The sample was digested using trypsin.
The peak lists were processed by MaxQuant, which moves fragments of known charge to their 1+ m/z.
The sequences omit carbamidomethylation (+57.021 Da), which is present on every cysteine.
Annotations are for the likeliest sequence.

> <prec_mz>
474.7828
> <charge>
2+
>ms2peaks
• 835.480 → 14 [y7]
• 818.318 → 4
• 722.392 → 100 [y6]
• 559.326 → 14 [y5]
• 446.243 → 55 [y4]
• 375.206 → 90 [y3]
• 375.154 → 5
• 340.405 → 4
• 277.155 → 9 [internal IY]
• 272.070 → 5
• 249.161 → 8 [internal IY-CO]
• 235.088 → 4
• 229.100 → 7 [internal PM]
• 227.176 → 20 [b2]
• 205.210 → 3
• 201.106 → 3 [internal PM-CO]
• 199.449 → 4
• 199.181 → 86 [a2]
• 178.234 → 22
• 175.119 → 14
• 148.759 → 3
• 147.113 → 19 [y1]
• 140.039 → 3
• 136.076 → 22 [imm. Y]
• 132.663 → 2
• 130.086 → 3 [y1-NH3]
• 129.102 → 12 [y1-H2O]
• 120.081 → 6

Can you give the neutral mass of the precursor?
By the relation M = (m/z − 1.00728) × 2, M is 947.551 Da.

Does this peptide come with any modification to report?
Negative.

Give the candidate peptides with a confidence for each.
IIYIAPMK
Chance of being right: 99%

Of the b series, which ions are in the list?
b2.

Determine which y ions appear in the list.
y1, y3, y4, y5, y6 and y7.

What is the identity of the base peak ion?
The signal at m/z 722.392 corresponds to y6, namely the last 6 residues (YIAPMK), charge 1+.

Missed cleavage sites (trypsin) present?
No missed cleavages.